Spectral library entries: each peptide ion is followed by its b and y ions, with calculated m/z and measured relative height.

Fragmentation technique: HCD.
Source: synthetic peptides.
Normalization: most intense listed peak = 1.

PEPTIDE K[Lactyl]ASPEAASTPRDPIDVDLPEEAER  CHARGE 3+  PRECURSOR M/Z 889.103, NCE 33
175.1190: 0.20 y(1)
272.1605: 0.53 b(2)
304.1616: 0.02 y(2)
359.1925: 0.91 b(3)
365.6719: 0.08 y(6)^2
375.1987: 0.07 y(3)
422.2140: 0.02 y(7)^2
456.2453: 0.02 b(4)
504.2412: 0.11 y(4)
585.2878: 0.02 b(5)
633.2839: 0.02 y(5)
656.3250: 0.03 b(6)
730.3366: 0.34 y(6)
827.4076: 0.02 y(14)^2
843.4207: 0.60 y(7)
875.9340: 0.13 y(15)^2
926.4578: 0.13 y(16)^2
958.4476: 0.09 y(8)
969.9738: 0.26 y(17)^2
1005.4924: 0.29 y(18)^2
1041.0109: 0.39 y(19)^2
1057.5160: 0.30 y(9)
1105.5322: 0.18 y(20)^2
1146.0555: 0.03 b(21)^2
1154.0586: 1.00 y(21)^2
1172.5430: 0.12 y(10)
1197.5746: 0.65 y(22)^2
1233.0931: 0.17 y(23)^2
1382.6798: 0.24 y(12)

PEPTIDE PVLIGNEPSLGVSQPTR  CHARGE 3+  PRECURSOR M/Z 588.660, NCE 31
175.1190: 0.17 y(1)
197.1284: 1.00 b(2)
251.1426: 0.01 y(4)^2
276.1666: 0.02 y(2)
310.2125: 0.06 b(3)
344.1928: 0.08 y(6)^2
373.2194: 0.15 y(3)
423.2966: 0.06 b(4)
480.3181: 0.01 b(5)
501.2780: 0.10 y(4)
594.3610: 0.05 b(6)
687.3784: 0.06 y(6)
723.4036: 0.07 b(7)
744.3999: 0.28 y(7)
857.4839: 0.05 y(8)
907.4883: 0.08 b(9)
944.5160: 0.03 y(9)
1041.5687: 0.04 y(10)
1077.5939: 0.01 b(11)

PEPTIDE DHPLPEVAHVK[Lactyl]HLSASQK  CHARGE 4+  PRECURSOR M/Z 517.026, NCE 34
147.1128: 0.08 y(1)
253.0931: 1.00 b(2)
275.1714: 0.03 y(2)
350.1459: 0.04 b(3)
362.2034: 0.09 y(3)
385.7114: 0.02 y(7)^2
402.8912: 0.03 y(10)^3
426.5702: 0.01 y(11)^3
433.2405: 0.08 y(4)
459.5930: 0.01 y(12)^3
463.2299: 0.11 b(4)
485.7694: 0.05 y(8)^2
498.7485: 0.01 b(9)^2
520.2725: 0.27 y(5)
534.9581: 0.17 y(14)^3
535.3036: 0.17 y(9)^2
603.8331: 0.10 y(10)^2
633.3566: 0.08 y(6)
639.3517: 0.07 y(11)^2
648.3408: 0.02 b(11)^2
688.8859: 0.10 y(12)^2
689.3253: 0.08 b(6)
716.8702: 0.03 b(12)^2
753.4072: 0.06 y(13)^2
770.4155: 0.09 y(7)
788.3937: 0.03 b(7)
801.9335: 0.49 y(14)^2
858.4756: 0.02 y(15)^2
859.4308: 0.01 b(8)
970.5316: 0.14 y(8)
1069.6000: 0.07 y(9)
1206.6589: 0.04 y(10)
1277.6960: 0.03 y(11)
1295.6743: 0.01 b(11)

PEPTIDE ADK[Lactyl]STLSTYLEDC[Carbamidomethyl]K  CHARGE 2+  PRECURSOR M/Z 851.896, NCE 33
147.1128: 0.18 y(1)
187.0713: 0.10 b(2)
387.1874: 1.00 b(3)
388.1953: 0.10 b(7)^2
474.2195: 0.12 b(4)
575.2672: 0.03 b(5)
688.3512: 0.05 b(6)
1516.7200: 0.36 y(12)

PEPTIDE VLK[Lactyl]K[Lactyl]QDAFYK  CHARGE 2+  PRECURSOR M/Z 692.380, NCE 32
147.1128: 0.40 y(1)
213.1598: 0.41 b(2)
310.1761: 0.42 y(2)
371.2289: 0.01 b(5)^2
386.1872: 0.01 y(6)^2
413.2758: 0.43 b(3)
428.7424: 0.02 b(6)^2
457.2445: 0.21 y(3)
464.2609: 0.01 b(7)^2
486.2453: 0.03 y(7)^2
528.2817: 0.35 y(4)
586.3033: 0.71 y(8)^2
613.3920: 0.07 b(4)
619.3268: 0.01 b(9)^2
642.8453: 0.22 y(9)^2
643.3086: 0.43 y(5)
741.4505: 0.01 b(5)
771.3672: 0.56 y(6)
856.4775: 0.02 b(6)
927.5146: 0.03 b(7)
971.4833: 1.00 y(7)
1074.5830: 0.04 b(8)
1171.5994: 0.88 y(8)
1284.6835: 0.08 y(9)

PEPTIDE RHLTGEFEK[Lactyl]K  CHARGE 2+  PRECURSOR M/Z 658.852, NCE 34
147.1128: 0.30 y(1)
347.2289: 0.72 y(2)
407.2514: 0.06 b(3)
585.7988: 0.07 b(9)^2
623.3399: 0.08 y(4)
694.3631: 0.31 b(6)
809.4039: 0.05 y(6)
841.4315: 0.18 b(7)
910.4517: 0.11 y(7)
970.4741: 1.00 b(8)
1160.5946: 0.11 y(9)
1170.5902: 0.25 b(9)

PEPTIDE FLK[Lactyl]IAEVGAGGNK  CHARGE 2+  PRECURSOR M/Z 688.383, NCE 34
147.1128: 0.17 y(1)
252.1323: 0.02 y(6)^2
261.1557: 0.18 y(2)
261.1598: 0.18 b(2)
318.1772: 0.09 y(3)
375.1987: 0.28 y(4)
446.2358: 0.13 y(5)
461.2758: 0.77 b(3)
503.2572: 0.52 y(6)
558.3064: 0.02 y(11)^2
558.3084: 0.02 b(11)^2
574.3599: 0.03 b(4)
602.3256: 0.33 y(7)
731.3682: 0.26 y(8)
802.4053: 1.00 y(9)
915.4894: 0.61 y(10)
1115.6055: 0.29 y(11)
1115.6095: 0.29 b(11)

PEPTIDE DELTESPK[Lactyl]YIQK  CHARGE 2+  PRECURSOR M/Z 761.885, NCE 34
147.1128: 0.12 y(1)
245.0768: 1.00 b(2)
275.1714: 0.10 y(2)
358.1609: 0.16 b(3)
388.2554: 0.14 y(3)
424.7475: 0.06 y(6)^2
459.2086: 0.09 b(4)
468.2635: 0.02 y(7)^2
551.3188: 0.21 y(4)
751.4349: 0.05 y(5)
848.4876: 0.61 y(6)
935.5197: 0.46 y(7)
972.4520: 0.02 b(8)
1064.5623: 0.24 y(8)
1165.6100: 0.35 y(9)
1278.6940: 0.04 y(10)

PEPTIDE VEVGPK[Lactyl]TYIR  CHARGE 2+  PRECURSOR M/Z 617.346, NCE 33
175.1190: 0.15 y(1)
229.1183: 0.77 b(2)
288.2030: 0.04 y(2)
328.1867: 0.03 b(3)
376.7187: 0.01 y(5)^2
385.2082: 0.01 b(4)
425.2451: 0.50 y(6)^2
451.2664: 0.07 y(3)
453.7558: 0.35 y(7)^2
503.2900: 0.09 y(8)^2
552.3140: 0.23 y(4)
752.4301: 0.11 y(5)
849.4828: 0.40 y(6)
906.5043: 1.00 y(7)
1005.5728: 0.58 y(8)
1134.6154: 0.08 y(9)

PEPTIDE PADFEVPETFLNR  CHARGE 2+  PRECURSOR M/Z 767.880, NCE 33
169.0972: 0.12 b(2)
175.1190: 0.15 y(1)
284.1241: 0.38 b(3)
289.1619: 0.02 y(2)
402.2459: 0.03 y(3)
431.1925: 0.09 b(4)
549.3143: 0.02 y(4)
560.2351: 0.25 b(5)
650.3621: 0.08 y(5)
659.3035: 0.05 b(6)
779.4046: 0.02 y(6)
876.4574: 1.00 y(7)
975.5258: 0.25 y(8)
1104.5684: 0.16 y(9)
1251.6368: 0.11 y(10)
1366.6637: 0.14 y(11)
1437.7009: 0.10 y(12)

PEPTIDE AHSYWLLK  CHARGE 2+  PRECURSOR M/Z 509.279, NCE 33
147.1128: 0.53 y(1)
209.1033: 1.00 b(2)
260.1969: 0.30 y(2)
296.1353: 0.15 b(3)
323.1426: 0.04 b(5)^2
373.2809: 0.13 y(3)
459.1987: 0.08 b(4)
473.7609: 0.28 y(7)^2
559.3602: 0.11 y(4)
645.2780: 0.23 b(5)
722.4236: 0.11 y(5)
758.3621: 0.24 b(6)
809.4556: 0.58 y(6)
871.4461: 0.04 b(7)
946.5145: 0.02 y(7)

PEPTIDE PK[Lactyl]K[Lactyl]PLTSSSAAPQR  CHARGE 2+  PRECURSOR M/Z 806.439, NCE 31
175.1190: 0.04 y(1)
298.1761: 0.61 b(2)
303.1775: 0.01 y(2)
400.2303: 0.11 y(3)
471.2674: 0.03 y(4)
498.2922: 0.71 b(3)
509.2698: 0.01 y(10)^2
542.3045: 0.02 y(5)
557.7962: 0.02 y(11)^2
571.3086: 0.01 b(10)^2
595.3450: 0.01 b(4)
629.3365: 0.03 y(6)
657.8542: 0.08 y(12)^2
708.4291: 0.02 b(5)
716.3686: 0.05 y(7)
719.3828: 0.01 b(13)^2
757.9123: 0.01 y(13)^2
803.4006: 0.09 y(8)
809.4767: 0.01 b(6)
896.5088: 0.01 b(7)
904.4483: 0.11 y(9)
983.5408: 0.01 b(8)
1017.5323: 0.04 y(10)
1070.5729: 0.01 b(9)
1114.5851: 1.00 y(11)
1141.6100: 0.01 b(10)
1212.6471: 0.01 b(11)
1314.7012: 0.22 y(12)
1437.7584: 0.01 b(13)
1514.8173: 0.01 y(13)